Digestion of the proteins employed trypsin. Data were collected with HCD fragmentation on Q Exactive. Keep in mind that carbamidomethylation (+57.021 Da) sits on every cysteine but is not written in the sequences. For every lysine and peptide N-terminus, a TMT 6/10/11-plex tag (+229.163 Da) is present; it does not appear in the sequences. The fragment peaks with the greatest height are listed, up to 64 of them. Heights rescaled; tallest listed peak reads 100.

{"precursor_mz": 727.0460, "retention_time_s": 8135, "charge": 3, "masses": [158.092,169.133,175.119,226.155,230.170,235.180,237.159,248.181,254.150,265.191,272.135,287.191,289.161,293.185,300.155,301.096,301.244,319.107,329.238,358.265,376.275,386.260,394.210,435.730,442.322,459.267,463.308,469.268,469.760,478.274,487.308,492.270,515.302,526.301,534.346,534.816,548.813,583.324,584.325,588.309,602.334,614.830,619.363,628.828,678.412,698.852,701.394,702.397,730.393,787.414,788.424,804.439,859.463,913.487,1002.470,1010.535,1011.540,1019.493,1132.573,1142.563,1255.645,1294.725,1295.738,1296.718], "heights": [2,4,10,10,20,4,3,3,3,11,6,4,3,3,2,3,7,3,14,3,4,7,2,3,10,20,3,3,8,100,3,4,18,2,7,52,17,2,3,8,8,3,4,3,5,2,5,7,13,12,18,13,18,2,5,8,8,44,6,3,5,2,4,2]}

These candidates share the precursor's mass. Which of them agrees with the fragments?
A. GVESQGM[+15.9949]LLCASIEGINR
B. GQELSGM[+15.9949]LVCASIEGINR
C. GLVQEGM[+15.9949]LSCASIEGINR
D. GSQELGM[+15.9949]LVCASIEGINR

The answer is A. b and y ions matched in the spectrum: 15 for A, 9 for B, 9 for C and 9 for D.

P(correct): 90%
Peak identities: 1019.49 = y9 | 459.27 = y4 | 230.17 = whole tag | 788.42 = y7 | 859.46 = y8 | 515.30 = b3 | 730.39 = b5 | 787.41 = b6 | 175.12 = y1 | 588.31 = y5 | 602.33 = b4 | 702.40 = a5 | 386.26 = b2 | 1132.57 = y10 | 272.14 = y2-NH3 | 701.39 = y6 | 1002.47 = y9-NH3 | 287.19 = b1 | 584.33 = b4-H2O | 358.27 = a2 | 487.31 = a3 | 301.10 = int CAS-H2O | 289.16 = y2 | 319.11 = int CAS | 158.09 = y1-NH3 | 300.16 = int IEG